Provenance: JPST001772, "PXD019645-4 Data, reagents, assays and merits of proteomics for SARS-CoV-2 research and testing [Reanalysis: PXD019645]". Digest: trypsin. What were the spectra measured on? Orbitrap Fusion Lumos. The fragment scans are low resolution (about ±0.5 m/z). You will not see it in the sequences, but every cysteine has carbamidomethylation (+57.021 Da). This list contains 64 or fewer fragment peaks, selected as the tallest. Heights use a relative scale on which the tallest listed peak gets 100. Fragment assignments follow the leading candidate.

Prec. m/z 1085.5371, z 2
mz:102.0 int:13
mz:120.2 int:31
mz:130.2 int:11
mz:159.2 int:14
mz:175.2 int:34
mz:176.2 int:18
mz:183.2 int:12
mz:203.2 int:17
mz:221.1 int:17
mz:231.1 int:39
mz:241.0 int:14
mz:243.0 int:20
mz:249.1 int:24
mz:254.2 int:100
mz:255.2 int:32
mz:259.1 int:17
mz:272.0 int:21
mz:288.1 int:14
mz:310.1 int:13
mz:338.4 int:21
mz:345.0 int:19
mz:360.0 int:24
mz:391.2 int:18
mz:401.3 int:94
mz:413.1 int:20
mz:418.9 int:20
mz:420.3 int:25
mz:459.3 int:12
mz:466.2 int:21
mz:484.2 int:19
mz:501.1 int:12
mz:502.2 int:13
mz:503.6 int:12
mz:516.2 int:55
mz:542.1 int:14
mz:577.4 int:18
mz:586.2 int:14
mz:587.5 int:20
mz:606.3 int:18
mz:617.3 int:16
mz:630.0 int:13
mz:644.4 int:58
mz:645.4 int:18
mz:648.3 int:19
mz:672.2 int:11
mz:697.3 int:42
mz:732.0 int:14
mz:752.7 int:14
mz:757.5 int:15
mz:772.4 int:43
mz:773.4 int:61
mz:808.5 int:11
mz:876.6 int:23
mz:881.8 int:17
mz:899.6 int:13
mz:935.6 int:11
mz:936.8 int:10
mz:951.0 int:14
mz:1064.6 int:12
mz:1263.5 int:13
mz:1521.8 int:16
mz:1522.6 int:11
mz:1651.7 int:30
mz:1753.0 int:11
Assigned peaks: 175.2: y1+ +R | 288.1: y2+ +I | 401.3: y3+ +L | 516.2: y4+ +D | 644.4: y5+ +Q | 772.4: y6+ +K | 935.6: y7+ +Y | 1263.5: y10+ +AEQ | 697.3: y11++ +E | 1521.8: y12+ +E | 159.2: b2+ +AS | 272.0: b3+ +L | 254.2: b3-H2O+ | 502.2: b5-H2O+ | 391.2: a4+ | 876.6: y14++ or b15-H2O++ | 120.2: F immonium | 645.4: y5+ isotope | 1522.6: y12+ isotope
Suggested sequence: ASLFTEEEAEQYKQDLIR (99%)
Elemental formula: C95H148N24O34
Theoretical neutral mass: 2169.0590 Da
Intensity explained: 43%
Bonds covered: 12 of 17